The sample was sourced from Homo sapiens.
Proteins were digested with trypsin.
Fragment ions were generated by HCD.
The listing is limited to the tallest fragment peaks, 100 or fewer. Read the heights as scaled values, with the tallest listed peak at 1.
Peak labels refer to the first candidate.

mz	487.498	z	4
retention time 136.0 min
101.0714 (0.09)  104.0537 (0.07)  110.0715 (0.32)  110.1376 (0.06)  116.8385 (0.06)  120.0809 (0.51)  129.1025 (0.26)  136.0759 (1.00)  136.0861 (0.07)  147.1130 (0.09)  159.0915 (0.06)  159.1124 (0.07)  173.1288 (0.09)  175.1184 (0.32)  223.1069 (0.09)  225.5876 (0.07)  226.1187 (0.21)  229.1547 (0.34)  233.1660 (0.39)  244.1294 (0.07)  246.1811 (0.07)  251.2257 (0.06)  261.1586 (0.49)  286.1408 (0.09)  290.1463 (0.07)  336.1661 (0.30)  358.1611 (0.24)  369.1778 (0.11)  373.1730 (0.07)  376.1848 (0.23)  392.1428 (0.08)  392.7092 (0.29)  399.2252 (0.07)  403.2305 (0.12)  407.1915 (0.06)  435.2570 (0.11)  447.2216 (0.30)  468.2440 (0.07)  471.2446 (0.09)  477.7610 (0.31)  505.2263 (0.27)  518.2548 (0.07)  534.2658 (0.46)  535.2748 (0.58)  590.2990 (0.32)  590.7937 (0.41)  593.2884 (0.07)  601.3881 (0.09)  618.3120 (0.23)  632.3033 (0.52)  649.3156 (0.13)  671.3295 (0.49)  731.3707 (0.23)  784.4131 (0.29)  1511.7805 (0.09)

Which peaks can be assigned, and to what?
175.1184 [y1], 290.1463 [y2], 403.2305 [y3], 534.2658 [y4], 671.3295 [y5], 336.1661 [y5(2+)], 784.4131 [y6], 392.7092 [y6(2+)], 477.7610 [y8(2+)], 535.2748 [y9(2+)], 731.3707 [y12(2+)], 244.1294 [b2], 373.1730 [b3], 649.3156 [b5], 590.2990 [y10-18(2+)], 590.7937 [y10-17(2+)], 226.1187 [b2-18], 468.2440 [b4-18], 632.3033 [b5-17], 286.1408 [internal-N[+0.9840]GI], 399.2252 [internal-N[+0.9840]GIL], 101.0714 [immonium Q], 104.0537 [immonium M], 110.0715 [immonium H], 136.0759 [immonium Y]

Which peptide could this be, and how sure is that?
DKELYTQN[+0.9840]GILHMLDR, 0.98

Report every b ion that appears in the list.
b2, b3 and b5.

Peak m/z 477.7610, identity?
The ion at m/z 477.7610 is y8(2+), corresponding to the last 8 residues (GILHMLDR), charge 2+.

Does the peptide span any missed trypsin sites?
missed=1; after K2.

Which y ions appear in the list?
y1, y2, y3, y4, y5, y6, y8, y9 and y12.